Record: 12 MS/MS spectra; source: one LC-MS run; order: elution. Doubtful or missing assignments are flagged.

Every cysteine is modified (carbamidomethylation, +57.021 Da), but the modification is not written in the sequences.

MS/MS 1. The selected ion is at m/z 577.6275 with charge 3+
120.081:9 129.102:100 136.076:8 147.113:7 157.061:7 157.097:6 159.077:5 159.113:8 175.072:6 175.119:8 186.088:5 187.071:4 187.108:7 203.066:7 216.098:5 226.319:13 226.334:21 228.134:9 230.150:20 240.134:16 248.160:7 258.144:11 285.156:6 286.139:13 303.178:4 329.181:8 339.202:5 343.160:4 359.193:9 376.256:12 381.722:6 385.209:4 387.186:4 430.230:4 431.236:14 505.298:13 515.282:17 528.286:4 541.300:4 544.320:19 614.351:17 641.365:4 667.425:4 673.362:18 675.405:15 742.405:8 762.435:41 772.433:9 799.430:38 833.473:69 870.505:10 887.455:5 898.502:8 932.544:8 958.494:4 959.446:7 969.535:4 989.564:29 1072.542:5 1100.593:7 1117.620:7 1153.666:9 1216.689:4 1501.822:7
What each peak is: {"175.072": "a2", "175.119": "y1", "203.066": "b2", "303.178": "y2", "431.236": "y3", "544.320": "y4", "673.362": "y5", "772.433": "y6", "887.455": "y7", "958.494": "y8", "959.446": "b9", "1072.542": "y9"}
Match: SDSQLKNADVELQQR
Conf.: 90%
Other contenders: nothing close
Modified residues: none
Cleavages seen: 10 of 14
Measured neutral mass: 1729.861 Da
Order not shown by the fragments: S1-D2, S3-K6
Apparently also in the isolation window: TKEGVVQGVASVAEKTK/3 at m/z 577.66, with y1 147.113, b2 230.150, y2 248.160, b3 359.193, y3 376.256, y4 505.298, b5 515.282, b6 614.351, y6 675.405, b7 742.405, y7 762.435, b8 799.430, y8 833.473, b9 898.502, y9 932.544, b10 969.535, y10 989.564, y11 1117.620, y12 1216.689, y15 1501.822

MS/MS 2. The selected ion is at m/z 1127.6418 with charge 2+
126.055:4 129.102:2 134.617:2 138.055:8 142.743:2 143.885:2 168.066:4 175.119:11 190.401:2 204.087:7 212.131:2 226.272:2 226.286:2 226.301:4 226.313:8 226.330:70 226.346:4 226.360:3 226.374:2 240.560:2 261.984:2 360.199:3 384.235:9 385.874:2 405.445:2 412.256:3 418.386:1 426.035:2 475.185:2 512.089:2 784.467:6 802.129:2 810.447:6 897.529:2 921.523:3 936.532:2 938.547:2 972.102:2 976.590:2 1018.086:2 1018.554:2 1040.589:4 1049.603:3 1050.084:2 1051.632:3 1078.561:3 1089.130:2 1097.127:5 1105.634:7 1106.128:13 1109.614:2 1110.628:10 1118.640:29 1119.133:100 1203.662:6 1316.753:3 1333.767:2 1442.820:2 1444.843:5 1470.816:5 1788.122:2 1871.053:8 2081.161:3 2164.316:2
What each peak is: {"175.119": "y1", "360.199": "y3", "384.235": "b3", "784.467": "y7", "810.447": "b7", "897.529": "b16²⁺", "921.523": "y8", "938.547": "b8", "1018.554": "y9-NH3", "1040.589": "b19²⁺", "1051.632": "b9", "1118.640": "parent-H2O²⁺", "1119.133": "parent-NH3²⁺", "1203.662": "y11", "1316.753": "y12", "1333.767": "b12", "1442.820": "a13", "1444.843": "y13", "1470.816": "b13", "1871.053": "y17"}
Match: QVRPVTEKLPANHPLLTGQR
Conf.: 90%
Other contenders: nothing close
Modified residues: none
Cleavages seen: 9 of 19
Measured neutral mass: 2253.269 Da
Order not shown by the fragments: Q1-R3, P4-E7, P10-N12, P14-L16, G18-Q19

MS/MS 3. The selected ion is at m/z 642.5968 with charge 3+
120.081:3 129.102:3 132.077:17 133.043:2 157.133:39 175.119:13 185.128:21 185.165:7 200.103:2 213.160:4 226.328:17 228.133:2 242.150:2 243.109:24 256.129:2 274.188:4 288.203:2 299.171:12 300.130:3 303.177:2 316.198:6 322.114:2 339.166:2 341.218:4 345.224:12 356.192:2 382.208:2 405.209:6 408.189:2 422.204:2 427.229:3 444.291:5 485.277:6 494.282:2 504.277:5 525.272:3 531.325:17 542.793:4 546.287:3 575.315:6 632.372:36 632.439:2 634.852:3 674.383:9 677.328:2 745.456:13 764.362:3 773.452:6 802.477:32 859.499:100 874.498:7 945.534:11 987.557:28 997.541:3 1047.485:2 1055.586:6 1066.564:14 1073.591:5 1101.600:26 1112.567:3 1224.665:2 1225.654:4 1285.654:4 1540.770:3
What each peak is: {"120.081": "imm(F)", "133.043": "imm(C(cam))", "175.119": "y1", "288.203": "y2", "339.166": "y5²⁺", "546.287": "y4", "677.328": "y5", "764.362": "y6"}
Match: NESSHGGEFGCSMEELR
Conf.: 90%
Other contenders: nothing close
Modified residues: only the fixed ones
Cleavages seen: 5 of 16
Measured neutral mass: 1924.769 Da
Order not shown by the fragments: N1-C11

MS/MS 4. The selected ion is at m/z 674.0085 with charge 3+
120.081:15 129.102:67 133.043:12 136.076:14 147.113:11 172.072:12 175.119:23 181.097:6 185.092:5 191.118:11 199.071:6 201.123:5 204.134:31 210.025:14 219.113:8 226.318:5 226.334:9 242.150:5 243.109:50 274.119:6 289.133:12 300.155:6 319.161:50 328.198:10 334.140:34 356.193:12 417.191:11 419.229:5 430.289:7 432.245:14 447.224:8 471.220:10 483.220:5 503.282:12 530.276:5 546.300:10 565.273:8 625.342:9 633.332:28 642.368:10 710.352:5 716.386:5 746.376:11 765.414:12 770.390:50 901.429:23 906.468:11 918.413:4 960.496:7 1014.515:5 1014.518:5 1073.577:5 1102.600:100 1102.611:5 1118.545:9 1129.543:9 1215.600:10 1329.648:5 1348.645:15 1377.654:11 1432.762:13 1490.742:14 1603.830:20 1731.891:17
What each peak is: {"133.043": "a1", "136.076": "imm(Y)", "175.119": "y1", "289.133": "b2", "417.191": "b3", "430.289": "y3", "503.282": "y8²⁺", "530.276": "b4", "642.368": "y5", "918.413": "b7", "1102.600": "y9", "1377.654": "y11", "1490.742": "y12", "1603.830": "y13", "1731.891": "y14"}
Match: CKQLICDPSYIPDRVR
Conf.: 99%
Other contenders: nothing close
Modified residues: only the fixed ones
Cleavages seen: 9 of 15
Measured neutral mass: 2019.004 Da
Order not shown by the fragments: C1-K2, C6-D7, S9-I11, P12-D13, R14-V15
Apparently also in the isolation window: AFDLMHSGNSIR/2 at m/z 674.33, with b2 219.113, b3 334.140, b4 447.224, y5 546.300, y6 633.332, y7 770.390, y8 901.429, y9 1014.515, y10 1129.543

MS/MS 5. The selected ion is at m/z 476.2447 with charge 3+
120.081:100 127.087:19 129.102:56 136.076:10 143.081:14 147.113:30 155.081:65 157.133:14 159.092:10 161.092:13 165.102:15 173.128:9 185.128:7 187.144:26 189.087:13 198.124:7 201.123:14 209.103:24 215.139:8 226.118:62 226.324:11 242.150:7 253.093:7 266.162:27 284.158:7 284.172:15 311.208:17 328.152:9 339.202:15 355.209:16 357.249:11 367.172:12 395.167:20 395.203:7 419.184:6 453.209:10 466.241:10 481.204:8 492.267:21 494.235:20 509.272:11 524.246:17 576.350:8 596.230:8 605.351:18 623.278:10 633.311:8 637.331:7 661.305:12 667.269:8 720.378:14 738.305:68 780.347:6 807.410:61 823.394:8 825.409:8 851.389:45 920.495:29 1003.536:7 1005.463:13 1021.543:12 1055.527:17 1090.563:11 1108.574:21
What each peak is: {"120.081": "imm(F)", "129.102": "y1-H2O", "136.076": "imm(Y)", "147.113": "y1", "159.092": "imm(W)", "357.249": "y3"}
Match: FQWDMAKYPIK
Conf.: 60%
Other contenders: nothing close
Measured neutral mass: 1425.712 Da

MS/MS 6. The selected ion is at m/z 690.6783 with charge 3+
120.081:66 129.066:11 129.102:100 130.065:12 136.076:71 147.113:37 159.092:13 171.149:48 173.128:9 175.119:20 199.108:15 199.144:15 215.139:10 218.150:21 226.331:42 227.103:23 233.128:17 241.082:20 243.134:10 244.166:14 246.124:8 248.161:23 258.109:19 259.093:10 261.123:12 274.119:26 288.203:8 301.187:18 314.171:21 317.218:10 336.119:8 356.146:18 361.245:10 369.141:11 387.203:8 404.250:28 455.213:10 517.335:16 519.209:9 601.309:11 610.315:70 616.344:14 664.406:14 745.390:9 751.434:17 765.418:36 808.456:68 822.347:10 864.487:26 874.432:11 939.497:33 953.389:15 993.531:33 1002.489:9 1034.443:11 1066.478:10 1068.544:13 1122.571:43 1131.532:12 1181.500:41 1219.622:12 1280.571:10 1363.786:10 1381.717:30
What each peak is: {"120.081": "imm(F)", "129.102": "y1-H2O", "147.113": "y1", "218.150": "y2", "317.218": "y3", "387.203": "internal SWI", "404.250": "y4", "517.335": "y5", "616.344": "b5", "664.406": "y6", "745.390": "b6", "751.434": "y7", "808.456": "y8", "874.432": "b7", "939.497": "y9", "1002.489": "b8", "1068.544": "y10", "1131.532": "b9"}
Match: TKSWIEEQEMGSFLSVAK
Conf.: 99%
Other contenders: nothing close
Modified residues: none
Cleavages seen: 13 of 17
Measured neutral mass: 2069.013 Da
Order not shown by the fragments: T1-I5

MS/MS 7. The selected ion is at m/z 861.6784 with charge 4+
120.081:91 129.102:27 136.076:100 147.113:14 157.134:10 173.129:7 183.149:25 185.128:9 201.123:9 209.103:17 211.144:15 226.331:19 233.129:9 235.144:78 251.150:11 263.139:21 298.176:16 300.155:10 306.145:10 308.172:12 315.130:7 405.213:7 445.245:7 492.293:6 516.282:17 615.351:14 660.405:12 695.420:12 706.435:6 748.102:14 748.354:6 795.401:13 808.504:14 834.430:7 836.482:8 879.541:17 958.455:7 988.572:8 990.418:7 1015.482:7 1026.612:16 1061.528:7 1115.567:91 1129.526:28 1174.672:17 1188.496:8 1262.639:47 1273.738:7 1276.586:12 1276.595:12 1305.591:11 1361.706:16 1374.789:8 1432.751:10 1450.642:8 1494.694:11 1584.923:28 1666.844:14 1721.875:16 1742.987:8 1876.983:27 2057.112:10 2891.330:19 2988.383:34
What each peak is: {"120.081": "imm(F)", "129.102": "y1-H2O", "136.076": "imm(Y)", "147.113": "y1", "173.129": "internal TV-CO", "183.149": "internal PI-CO", "201.123": "internal TV", "211.144": "internal PI", "235.144": "a2", "263.139": "b2", "298.176": "internal TVP", "306.145": "internal SFA", "405.213": "internal SFAV", "445.245": "internal PISF", "516.282": "internal PISFA", "615.351": "internal PISFAV", "660.405": "y6", "1115.567": "y10", "1262.639": "y11", "1361.706": "y12", "1432.751": "y13", "1450.642": "b15-H2O", "1666.844": "y15", "1876.983": "y17"}
Match: YVGGTNDKGVGMGMTVPISFAVFPNEDGSLQKK
Conf.: 90%
Other contenders: nothing close
Modified residues: none
Cleavages seen: 9 of 32
Measured neutral mass: 3442.684 Da
Order not shown by the fragments: Y1-V2, G3-V16, P17-I18, S19-F20, P24-D27, G28-K32
Apparently also in the isolation window: LHLQSTDYGNFLANEASPLTVSVIDDKLKEK/4 at m/z 862.20, with b2 251.150, b4 492.293, b7 795.401, y8 988.572, b9 1015.482, b10 1129.526, y10 1174.672, y11 1273.738, b11 1276.595, y12 1374.789, y14 1584.923, y16 1742.987, y19 2057.112

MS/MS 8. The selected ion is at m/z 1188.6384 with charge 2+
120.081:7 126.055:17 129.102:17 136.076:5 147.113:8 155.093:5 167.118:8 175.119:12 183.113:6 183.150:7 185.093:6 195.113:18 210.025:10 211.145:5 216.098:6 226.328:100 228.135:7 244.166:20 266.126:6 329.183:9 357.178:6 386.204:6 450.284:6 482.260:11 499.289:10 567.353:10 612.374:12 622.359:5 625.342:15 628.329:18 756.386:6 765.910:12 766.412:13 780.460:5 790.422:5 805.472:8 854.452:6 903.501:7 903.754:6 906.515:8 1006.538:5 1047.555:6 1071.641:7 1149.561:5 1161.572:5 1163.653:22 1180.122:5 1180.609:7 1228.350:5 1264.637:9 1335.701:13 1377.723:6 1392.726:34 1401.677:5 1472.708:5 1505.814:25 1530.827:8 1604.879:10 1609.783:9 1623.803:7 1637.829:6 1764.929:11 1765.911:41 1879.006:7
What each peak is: {"120.081": "imm(F)", "129.102": "y1-H2O", "147.113": "y1", "228.135": "internal IGG", "329.183": "internal ITN", "386.204": "internal GITN", "450.284": "y3", "482.260": "b5-NH3", "499.289": "b5", "612.374": "b6", "805.472": "y7", "854.452": "b8-NH3", "906.515": "y8", "1163.653": "y11", "1180.122": "parent-NH3²⁺", "1335.701": "y13", "1392.726": "y14", "1505.814": "y15", "1604.879": "y16"}
Match: LGITNLCVIGGDGSLTGANLFRK
Conf.: 99%
Other contenders: nothing close
Modified residues: only the fixed ones
Cleavages seen: 11 of 22
Measured neutral mass: 2375.262 Da
Order not shown by the fragments: L1-N5, G11-D12, G13-L15, G17-L20, F21-R22

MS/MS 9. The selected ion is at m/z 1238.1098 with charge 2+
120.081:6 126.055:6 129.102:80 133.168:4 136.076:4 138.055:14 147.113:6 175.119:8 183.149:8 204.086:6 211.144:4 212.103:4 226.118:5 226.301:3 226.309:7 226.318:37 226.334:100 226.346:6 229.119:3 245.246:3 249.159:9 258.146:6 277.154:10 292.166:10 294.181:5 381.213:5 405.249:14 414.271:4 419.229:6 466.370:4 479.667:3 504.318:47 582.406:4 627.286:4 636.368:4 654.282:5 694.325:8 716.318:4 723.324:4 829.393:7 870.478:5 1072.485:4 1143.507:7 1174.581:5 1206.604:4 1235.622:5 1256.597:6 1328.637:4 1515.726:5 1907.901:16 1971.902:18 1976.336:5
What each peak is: {"120.081": "imm(F)", "129.102": "y1-H2O", "136.076": "imm(Y)", "147.113": "y1", "249.159": "a2", "258.146": "y2-H2O", "277.154": "b2", "405.249": "b3", "504.318": "b4", "627.286": "y5", "694.325": "y6-CH4SO", "1072.485": "y9", "1143.507": "y10", "1256.597": "y11", "1907.901": "y18-CH4SO", "1971.902": "y18"}
Match: IYKVPSTETEALASNLMGM(+15.99)FEK
Conf.: 80%
Other contenders: IYKVPSTETEALASNLM(+15.99)GMFEK (10%)
Positional isomers that this scan does not fully resolve.
Measured neutral mass: 2474.205 Da

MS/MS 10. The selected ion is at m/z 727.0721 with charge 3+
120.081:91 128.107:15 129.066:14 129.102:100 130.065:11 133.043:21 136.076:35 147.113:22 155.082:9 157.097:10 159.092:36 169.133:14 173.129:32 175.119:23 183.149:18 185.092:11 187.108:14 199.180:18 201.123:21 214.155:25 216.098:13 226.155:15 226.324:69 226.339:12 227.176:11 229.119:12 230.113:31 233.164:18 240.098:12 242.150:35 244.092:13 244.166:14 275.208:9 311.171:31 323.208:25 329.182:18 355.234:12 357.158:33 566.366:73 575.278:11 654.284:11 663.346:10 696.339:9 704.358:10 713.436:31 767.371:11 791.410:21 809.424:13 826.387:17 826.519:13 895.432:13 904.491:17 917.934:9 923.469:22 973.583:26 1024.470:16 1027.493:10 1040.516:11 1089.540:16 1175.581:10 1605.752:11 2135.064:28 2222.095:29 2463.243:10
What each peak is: {"120.081": "imm(F)", "129.102": "y1-H2O", "133.043": "a1", "147.113": "y1", "226.155": "y2-H2O", "244.166": "y2", "323.208": "internal PPK", "355.234": "y3-NH3", "357.158": "b3", "566.366": "y5", "696.339": "b6", "713.436": "y6", "791.410": "b7-H2O", "809.424": "b7", "826.519": "y7", "923.469": "b9", "973.583": "y8", "1089.540": "b11-H2O"}
Match: CPVPELLGGPSVFIFPPKPK
Conf.: 99%
Other contenders: nothing close
Modified residues: only the fixed ones
Cleavages seen: 10 of 19
Measured neutral mass: 2178.194 Da
Order not shown by the fragments: C1-V3, P4-L6, P10-V12, P16-K18
Apparently also in the isolation window: VTQILQSPAFREDLECLIQEQMKK/4 at m/z 726.88, with b2 201.123, y2 275.208, b3 329.182, y5 663.346, y7 904.491, y17 2135.064, y18 2222.095, y20 2463.243

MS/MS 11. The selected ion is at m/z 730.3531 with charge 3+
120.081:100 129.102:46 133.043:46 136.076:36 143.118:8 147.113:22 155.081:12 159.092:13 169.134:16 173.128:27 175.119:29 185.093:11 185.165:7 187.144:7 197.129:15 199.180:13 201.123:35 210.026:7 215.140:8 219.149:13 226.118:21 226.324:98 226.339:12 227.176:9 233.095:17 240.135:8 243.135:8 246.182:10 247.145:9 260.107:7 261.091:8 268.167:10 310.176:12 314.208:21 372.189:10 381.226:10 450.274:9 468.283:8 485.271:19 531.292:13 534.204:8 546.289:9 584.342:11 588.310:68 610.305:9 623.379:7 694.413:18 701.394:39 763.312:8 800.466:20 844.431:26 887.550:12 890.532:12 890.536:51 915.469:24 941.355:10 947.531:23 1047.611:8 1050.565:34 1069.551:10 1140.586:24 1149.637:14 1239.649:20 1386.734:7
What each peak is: {"120.081": "imm(F)", "129.102": "y1-H2O", "133.043": "imm(C(cam))", "136.076": "imm(Y)", "147.113": "y1", "233.095": "a2", "261.091": "b2", "268.167": "internal PVA", "310.176": "y2", "314.208": "internal SIL", "468.283": "internal PVASI", "534.204": "b5-H2O", "623.379": "y5", "694.413": "y6", "763.312": "b8-H2O", "890.536": "y8", "941.355": "b9", "1050.565": "y9", "1149.637": "y10"}
Match: EMFGSGTACVVCPVASILYK
Conf.: 90%
Other contenders: nothing close
Modified residues: only the fixed ones
Cleavages seen: 9 of 19
Measured neutral mass: 2188.037 Da
Order not shown by the fragments: E1-M2, F3-C9, P13-V14, S16-L18

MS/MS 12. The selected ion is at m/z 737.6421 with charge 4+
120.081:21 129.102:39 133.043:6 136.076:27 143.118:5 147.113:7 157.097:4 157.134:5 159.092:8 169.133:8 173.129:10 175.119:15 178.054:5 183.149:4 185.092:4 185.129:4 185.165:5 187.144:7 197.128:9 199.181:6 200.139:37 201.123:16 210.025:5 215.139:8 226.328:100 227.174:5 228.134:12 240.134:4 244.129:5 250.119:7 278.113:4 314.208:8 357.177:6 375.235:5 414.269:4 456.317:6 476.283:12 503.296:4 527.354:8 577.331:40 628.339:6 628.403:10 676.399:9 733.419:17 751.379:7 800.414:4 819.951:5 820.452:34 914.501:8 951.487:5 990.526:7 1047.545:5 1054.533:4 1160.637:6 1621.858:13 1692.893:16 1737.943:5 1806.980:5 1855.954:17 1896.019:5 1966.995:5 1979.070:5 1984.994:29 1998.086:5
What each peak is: {"136.076": "imm(Y)", "175.119": "y1", "187.144": "a2", "197.128": "b2-H2O", "215.139": "b2", "244.129": "internal SGV", "375.235": "y3", "414.269": "internal KLAT", "456.317": "b4", "476.283": "y4", "527.354": "b5", "577.331": "y5", "628.403": "b6", "676.399": "y6", "733.419": "y7", "819.951": "b15²⁺", "820.452": "y8", "951.487": "y9", "990.526": "b19-NH3²⁺", "1621.858": "b15-NH3", "1737.943": "b16", "1806.980": "b17-H2O", "1896.019": "b18", "1979.070": "b19-H2O"}
Match: TLKLATPTYGDLNHLVSATMSGVTTSLR
Conf.: 99%
Other contenders: nothing close
Modified residues: none
Cleavages seen: 15 of 27
Measured neutral mass: 2946.539 Da
Order not shown by the fragments: T1-L2, K3-L4, P7-L15, S17-A18, S26-L27

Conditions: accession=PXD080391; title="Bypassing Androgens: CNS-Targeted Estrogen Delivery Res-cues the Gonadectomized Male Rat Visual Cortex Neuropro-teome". Species of origin: Rattus norvegicus. Visual cortex homogenized in 8 M urea, reduced, alkylated, trypsin digested, C18 cleanup; nanoLC on PepMap Neo C18 with Orbitrap Exploris 480, positive mode, DDA (90 min gradient) and DIA (60 min, variable 8 m/z windows). Sample details: strain: Brown Norway; material: visual cortex; treatment: orchiectomy. The protease used was trypsin. Instrument of acquisition: Orbitrap Exploris 480.